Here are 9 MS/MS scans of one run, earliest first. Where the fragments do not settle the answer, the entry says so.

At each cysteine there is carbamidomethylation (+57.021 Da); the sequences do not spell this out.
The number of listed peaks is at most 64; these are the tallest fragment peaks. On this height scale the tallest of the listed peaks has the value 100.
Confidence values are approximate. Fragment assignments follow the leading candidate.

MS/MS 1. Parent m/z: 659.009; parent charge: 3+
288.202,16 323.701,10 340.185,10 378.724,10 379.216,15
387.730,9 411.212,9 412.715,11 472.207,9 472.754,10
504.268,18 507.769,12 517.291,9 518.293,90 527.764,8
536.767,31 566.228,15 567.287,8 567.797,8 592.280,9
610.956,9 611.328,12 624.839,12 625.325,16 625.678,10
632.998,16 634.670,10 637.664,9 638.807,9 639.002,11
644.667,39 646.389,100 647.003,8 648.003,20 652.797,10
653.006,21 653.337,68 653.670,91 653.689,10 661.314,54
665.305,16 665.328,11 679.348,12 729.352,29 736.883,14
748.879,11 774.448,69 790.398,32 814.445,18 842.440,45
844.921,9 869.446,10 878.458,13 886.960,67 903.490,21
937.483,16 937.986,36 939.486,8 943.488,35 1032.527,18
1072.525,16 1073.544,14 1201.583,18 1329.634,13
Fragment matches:
- y2 +IR, 288.202
- y4 +TE, 518.293
- y5 +K, 646.389
- y5++, 323.701
- y6 +Q, 774.448
- y6++, 387.730
- y7 +E, 903.490
- y8 +E, 1032.527
- y9++ +T, 567.287
- y12++ +PEL, 736.883
- y15++ +GSR, 886.960
- y16++ +T, 937.483
- y16+++, 625.325
- b7, 729.352
- b8 +L, 842.440
- b9 +T, 943.488
- b10 +E, 1072.525
- b10++, 536.767
- b11 +E, 1201.583
- b12 +Q, 1329.634
- b12++, 665.328
- y6-H2O++, 378.724
- y6-NH3++, 379.216
- y8-H2O++, 507.769
- y11-H2O++, 679.348
- y15-NH3++, 878.458
- b8-H2O++, 412.715
- b10-H2O++, 527.764
- b11-H2O++, 592.280
- a8, 814.445
- p-H2O+++, 653.006
- p-NH3+++, 653.337
- internal PEL, 340.185
- p-NH3+++ isotope, 653.670
Top candidate: TTGSRPELTEEQKTEIR (0.99)

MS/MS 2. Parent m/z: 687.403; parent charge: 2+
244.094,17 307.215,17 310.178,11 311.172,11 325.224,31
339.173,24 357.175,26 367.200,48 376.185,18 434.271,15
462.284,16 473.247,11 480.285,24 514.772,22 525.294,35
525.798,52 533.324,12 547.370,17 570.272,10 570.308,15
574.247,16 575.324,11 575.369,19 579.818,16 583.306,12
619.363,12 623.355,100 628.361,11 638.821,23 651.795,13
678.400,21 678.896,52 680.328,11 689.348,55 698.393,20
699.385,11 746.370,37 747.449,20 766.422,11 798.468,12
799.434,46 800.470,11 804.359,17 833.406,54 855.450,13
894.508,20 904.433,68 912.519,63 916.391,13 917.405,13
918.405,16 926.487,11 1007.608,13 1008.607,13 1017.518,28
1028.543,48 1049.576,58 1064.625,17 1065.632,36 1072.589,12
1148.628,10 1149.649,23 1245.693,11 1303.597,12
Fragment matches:
- y2 +YK, 310.178
- y3 +G, 367.200
- y4 +I, 480.285
- y6 +AF, 698.393
- y7 +T, 799.434
- y8 +L, 912.519
- y9 +H, 1049.576
- y9++, 525.294
- y10 +V, 1148.628
- y11 +P, 1245.693
- y11++, 623.355
- b3 +KPV, 325.224
- b4 +H, 462.284
- b5 +L, 575.369
- b7 +TA, 747.449
- b8 +F, 894.508
- b9 +I, 1007.608
- b10 +G, 1064.625
- b3-H2O, 307.215
- a5, 547.370
- p-H2O++, 678.400
- p-NH3++, 678.896
- b9 isotope, 1008.607
Top candidate: KPVHLTAFIGYK (0.50); alternatively KPVHLTAFLGYK (0.50)
These differ only by I and L, which have the same mass.
Likely interfering peptide: ENIIASGALENDK, charge 2, m/z 687.35; its peaks: b2 244.094, b3 357.175, y3 376.185, y6 689.348, y7 746.370, y8 833.406, y9 904.433, y10 1017.518

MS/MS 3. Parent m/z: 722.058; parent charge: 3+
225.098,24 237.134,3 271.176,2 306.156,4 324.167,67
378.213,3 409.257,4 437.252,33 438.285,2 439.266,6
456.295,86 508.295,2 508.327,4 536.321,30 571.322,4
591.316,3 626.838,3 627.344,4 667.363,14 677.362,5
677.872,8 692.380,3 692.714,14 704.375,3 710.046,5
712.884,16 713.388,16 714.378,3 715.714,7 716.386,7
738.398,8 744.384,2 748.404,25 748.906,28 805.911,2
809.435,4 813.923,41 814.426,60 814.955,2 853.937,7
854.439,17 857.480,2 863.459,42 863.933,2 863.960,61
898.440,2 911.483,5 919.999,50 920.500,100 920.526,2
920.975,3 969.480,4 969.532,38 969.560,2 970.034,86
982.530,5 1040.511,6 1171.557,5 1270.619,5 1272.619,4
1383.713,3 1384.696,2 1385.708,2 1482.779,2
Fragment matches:
- y4, 456.295
- y5 +D, 571.322
- y9, 982.530
- y11++ +NR, 626.838
- y12++ +T, 677.362
- y13++ +A, 712.884
- y17++, 920.975
- b2 +SH, 225.098
- b3 +V, 324.167
- b4 +I, 437.252
- b5 +V, 536.321
- y2-NH3, 271.176
- y4-H2O, 438.285
- y4-NH3, 439.266
- y13-NH3++, 704.375
- y15-H2O++, 805.911
- b3-H2O, 306.156
- a4, 409.257
- a5, 508.327
- p-NH3+++, 716.386
- y11++ isotope, 627.344
- y13++ isotope, 713.388
Top candidate: SHVIVM(+15.99)GATNRPNSIDPALR (0.90)

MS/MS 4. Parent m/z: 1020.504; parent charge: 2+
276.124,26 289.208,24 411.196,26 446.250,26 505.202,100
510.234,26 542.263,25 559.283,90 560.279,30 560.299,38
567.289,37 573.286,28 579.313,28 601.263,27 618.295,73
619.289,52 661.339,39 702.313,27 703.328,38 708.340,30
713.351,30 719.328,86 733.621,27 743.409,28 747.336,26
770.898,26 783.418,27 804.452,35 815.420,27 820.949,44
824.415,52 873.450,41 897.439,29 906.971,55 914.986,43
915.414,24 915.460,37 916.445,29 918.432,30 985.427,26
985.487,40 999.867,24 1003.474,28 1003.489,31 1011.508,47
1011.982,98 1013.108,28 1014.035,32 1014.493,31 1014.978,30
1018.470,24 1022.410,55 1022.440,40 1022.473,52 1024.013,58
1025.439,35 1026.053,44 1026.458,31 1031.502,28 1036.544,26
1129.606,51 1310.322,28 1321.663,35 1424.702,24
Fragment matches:
- y5, 559.283
- y7 +AI, 743.409
- y12, 1321.663
- y12++, 661.339
- b4, 505.202
- b5 +I, 618.295
- b6 +T, 719.328
- y5-NH3, 542.263
- y16-NH3++, 897.439
- b5-NH3, 601.263
- b6-NH3, 702.313
- p-H2O++, 1011.508
- p-NH3++, 1011.982
Top candidate: DNFQITPIHCAAINPNSK (0.90)

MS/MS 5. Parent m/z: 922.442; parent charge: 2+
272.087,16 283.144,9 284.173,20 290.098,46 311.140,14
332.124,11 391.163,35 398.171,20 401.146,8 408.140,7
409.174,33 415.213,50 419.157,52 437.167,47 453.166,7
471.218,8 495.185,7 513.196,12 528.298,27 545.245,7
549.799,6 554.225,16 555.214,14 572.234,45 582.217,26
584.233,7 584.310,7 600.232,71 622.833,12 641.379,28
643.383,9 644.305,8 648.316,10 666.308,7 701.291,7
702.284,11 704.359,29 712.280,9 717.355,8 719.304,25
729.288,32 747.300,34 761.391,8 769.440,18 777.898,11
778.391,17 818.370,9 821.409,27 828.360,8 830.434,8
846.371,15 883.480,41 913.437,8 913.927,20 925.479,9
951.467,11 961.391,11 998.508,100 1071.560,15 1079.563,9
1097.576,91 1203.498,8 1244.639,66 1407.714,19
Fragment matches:
- y2 +HK, 284.173
- y3 +M, 415.213
- y4 +I, 528.298
- y5 +L, 641.379
- y6 +Q, 769.440
- y7 +N, 883.480
- y8 +D, 998.508
- y9 +V, 1097.576
- y10 +F, 1244.639
- y10++, 622.833
- y11 +Y, 1407.714
- y11++, 704.359
- y12++ +F, 777.898
- y13++ +S, 821.409
- b3 +SDS, 290.098
- b4 +F, 437.167
- b5 +Y, 600.232
- b6 +F, 747.300
- b7 +V, 846.371
- b8 +D, 961.391
- b10 +NQ, 1203.498
- y9-H2O, 1079.563
- b3-H2O, 272.087
- b4-H2O, 419.157
- b5-H2O, 582.217
- b6-H2O, 729.288
- b7-H2O, 828.360
- a4, 409.174
- a5, 572.234
- a6, 719.304
- a7, 818.370
- p-H2O++, 913.437
- p-NH3++, 913.927
- internal FY-CO, 283.144
- internal FY, 311.140
- internal SFY, 398.171
- internal DNQL, 471.218
- internal DSFY, 513.196
Top candidate: SDSFYFVDNQLIMHK (0.99)

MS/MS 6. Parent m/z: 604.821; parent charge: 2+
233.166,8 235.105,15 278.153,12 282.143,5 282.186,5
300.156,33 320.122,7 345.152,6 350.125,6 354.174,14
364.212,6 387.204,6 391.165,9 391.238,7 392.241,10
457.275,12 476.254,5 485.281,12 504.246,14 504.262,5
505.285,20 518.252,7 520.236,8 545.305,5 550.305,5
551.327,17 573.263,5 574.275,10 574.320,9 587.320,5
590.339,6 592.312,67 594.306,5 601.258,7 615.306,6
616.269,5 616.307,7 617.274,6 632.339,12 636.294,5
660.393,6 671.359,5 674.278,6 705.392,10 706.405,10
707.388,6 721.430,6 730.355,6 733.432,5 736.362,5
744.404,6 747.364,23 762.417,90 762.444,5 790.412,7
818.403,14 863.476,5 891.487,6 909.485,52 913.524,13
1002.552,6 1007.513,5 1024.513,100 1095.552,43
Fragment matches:
- y2 +MK, 278.153
- y3 +I, 391.238
- y4 +N, 505.285
- y5 +S, 592.312
- y6 +L, 705.392
- y7 +G, 762.417
- y8 +F, 909.485
- y9 +D, 1024.513
- y10 +A, 1095.552
- b3 +IAD, 300.156
- b5 +FG, 504.246
- b8 +LSN, 818.403
- y7-H2O, 744.404
- y8-H2O, 891.487
- b3-H2O, 282.143
- a5, 476.254
- a8, 790.412
- internal DFG, 320.122
- internal ADFG, 391.165
Top candidate: IADFGLSNIMK (0.99)

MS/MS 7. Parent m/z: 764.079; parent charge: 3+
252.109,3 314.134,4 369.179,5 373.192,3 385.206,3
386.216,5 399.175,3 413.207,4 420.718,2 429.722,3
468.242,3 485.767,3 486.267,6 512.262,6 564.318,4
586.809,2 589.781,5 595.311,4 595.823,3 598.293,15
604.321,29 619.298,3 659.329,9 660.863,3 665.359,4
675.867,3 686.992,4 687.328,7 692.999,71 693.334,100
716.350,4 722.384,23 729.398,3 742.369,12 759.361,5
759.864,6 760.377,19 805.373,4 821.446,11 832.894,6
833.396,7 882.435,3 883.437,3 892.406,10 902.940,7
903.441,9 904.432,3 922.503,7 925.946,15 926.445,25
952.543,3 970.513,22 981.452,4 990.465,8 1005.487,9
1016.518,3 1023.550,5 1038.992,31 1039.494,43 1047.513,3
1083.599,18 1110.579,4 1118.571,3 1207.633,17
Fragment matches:
- y4, 564.318
- y5 +T, 665.359
- y6 +G, 722.384
- y7 +V, 821.446
- y8 +T, 922.503
- y9 +T, 1023.550
- y10 +S, 1110.579
- y11 +P, 1207.633
- y11++, 604.321
- y12++ +L, 660.863
- b2 +NH, 252.109
- b3 +F, 399.175
- b4 +L, 512.262
- b5 +F, 659.329
- b6 +T, 760.377
- b8 +PL, 970.513
- b8++, 485.767
- b9 +L, 1083.599
- y11-H2O++, 595.311
- b6-H2O, 742.369
- b12-H2O++, 675.867
Top candidate: NHFLFTPLLPSTTVGTLEFR (0.99)

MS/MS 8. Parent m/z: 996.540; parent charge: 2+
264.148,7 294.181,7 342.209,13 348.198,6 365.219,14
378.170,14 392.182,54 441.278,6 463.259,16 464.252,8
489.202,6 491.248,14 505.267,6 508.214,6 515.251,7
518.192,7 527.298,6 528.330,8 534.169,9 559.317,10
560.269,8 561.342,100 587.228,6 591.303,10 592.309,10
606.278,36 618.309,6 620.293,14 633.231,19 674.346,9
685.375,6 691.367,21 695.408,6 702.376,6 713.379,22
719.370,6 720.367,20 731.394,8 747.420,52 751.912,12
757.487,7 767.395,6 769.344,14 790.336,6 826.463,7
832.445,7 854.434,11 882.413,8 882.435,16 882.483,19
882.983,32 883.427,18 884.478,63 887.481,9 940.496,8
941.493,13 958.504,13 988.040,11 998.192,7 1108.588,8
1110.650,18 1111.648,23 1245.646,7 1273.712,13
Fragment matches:
- y2 +FK, 294.181
- y3 +A, 365.219
- y5 +PV, 561.342
- y6 +W, 747.420
- y7 +H, 884.478
- y9 +LI, 1110.650
- y10 +Y, 1273.712
- y14++, 882.483
- b3 +LDY, 392.182
- b4 +V, 491.248
- b5 +D, 606.278
- b6 +L, 719.370
- b7 +Y, 882.435
- b9 +LI, 1108.588
- b10 +H, 1245.646
- a4, 463.259
- a6, 691.367
- a7, 854.434
- internal DYV, 378.170
- internal DLYL, 505.267
- internal YLIH, 527.298
- y14++ isotope, 882.983
- y9 isotope, 1111.648
Top candidate: LDYVDLYLIHWPVAFK (0.99)

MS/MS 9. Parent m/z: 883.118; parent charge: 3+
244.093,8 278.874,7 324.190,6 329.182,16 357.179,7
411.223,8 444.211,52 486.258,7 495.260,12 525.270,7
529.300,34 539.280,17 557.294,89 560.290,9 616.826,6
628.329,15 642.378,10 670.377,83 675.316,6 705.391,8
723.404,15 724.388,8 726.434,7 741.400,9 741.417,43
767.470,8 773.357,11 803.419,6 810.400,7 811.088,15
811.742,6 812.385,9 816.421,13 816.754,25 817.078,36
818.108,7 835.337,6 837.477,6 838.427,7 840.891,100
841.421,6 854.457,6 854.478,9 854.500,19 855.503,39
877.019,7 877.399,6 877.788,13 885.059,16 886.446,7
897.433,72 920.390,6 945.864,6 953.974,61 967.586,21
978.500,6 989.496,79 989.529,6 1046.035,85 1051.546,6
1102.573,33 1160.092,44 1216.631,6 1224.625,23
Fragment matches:
- y10++, 560.290
- y11++ +L, 616.826
- y14++ +M(+15.99)DE, 812.385
- y15++ +G, 840.891
- y16++ +L, 897.433
- y17++ +I, 953.974
- y18++ +A, 989.496
- y19++ +I, 1046.035
- y20++ +I, 1102.573
- y21++ +D, 1160.092
- y22+++ +Q, 816.421
- b3 +SLQ, 329.182
- b4 +D, 444.211
- b5 +I, 557.294
- b6 +I, 670.377
- b7 +A, 741.417
- b8 +I, 854.500
- b9 +L, 967.586
- b5-H2O, 539.280
- b7-H2O, 723.404
- b7-NH3, 724.388
- b8-NH3, 837.477
- a5, 529.300
- a6, 642.378
- internal QD, 244.093
- internal LQD, 357.179
- y22+++ isotope, 816.754
Top candidate: SLQDIIAILGM(+15.99)DELSDDDKLTVAR (0.90)

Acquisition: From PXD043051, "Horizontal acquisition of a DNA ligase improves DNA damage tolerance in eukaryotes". The sample comes from Adineta vaga. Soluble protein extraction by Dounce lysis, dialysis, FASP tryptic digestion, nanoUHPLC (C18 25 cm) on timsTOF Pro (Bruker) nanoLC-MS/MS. Sample conditions: material: whole animal soluble protein extract. Digestion enzyme: trypsin. Acquisition was done on timsTOF Pro.